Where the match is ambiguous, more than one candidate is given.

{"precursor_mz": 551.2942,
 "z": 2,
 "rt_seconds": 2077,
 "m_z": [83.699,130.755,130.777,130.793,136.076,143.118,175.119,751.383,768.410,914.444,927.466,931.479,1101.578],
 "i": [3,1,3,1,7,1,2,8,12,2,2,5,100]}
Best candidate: GLYPNPRER - 0.90
Modified residues: none
Error: +1.0 ppm
Backbone bonds with an ion: 3 of 8
Source protein: Chitotriosidase-1 (CHIT1, Q13231)
Residues: 426-434
Precursor neutral mass: 1100.574 Da
Assigned peaks:
* 136.08 = imm(Y)
* 143.12 = a2
* 175.12 = y1
* 751.38 = y6-NH3
* 768.41 = y6
* 914.44 = y7-NH3
* 927.47 = b8
* 931.48 = y7
* 1101.58 = parent

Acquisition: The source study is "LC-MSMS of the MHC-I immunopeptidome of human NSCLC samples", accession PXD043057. Sample from Homo sapiens. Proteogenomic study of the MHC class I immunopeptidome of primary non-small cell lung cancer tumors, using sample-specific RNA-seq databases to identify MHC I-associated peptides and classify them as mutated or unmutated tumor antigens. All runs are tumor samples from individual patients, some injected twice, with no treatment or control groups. The sample: material: lung tumor tissue; clinical group: non-small cell lung carcinoma; extract: MHC class I immunoprecipitation (W6/32), eluted peptides. No enzymatic digestion preceded the measurement of these peptides. Instrument for these spectra: orbitrap.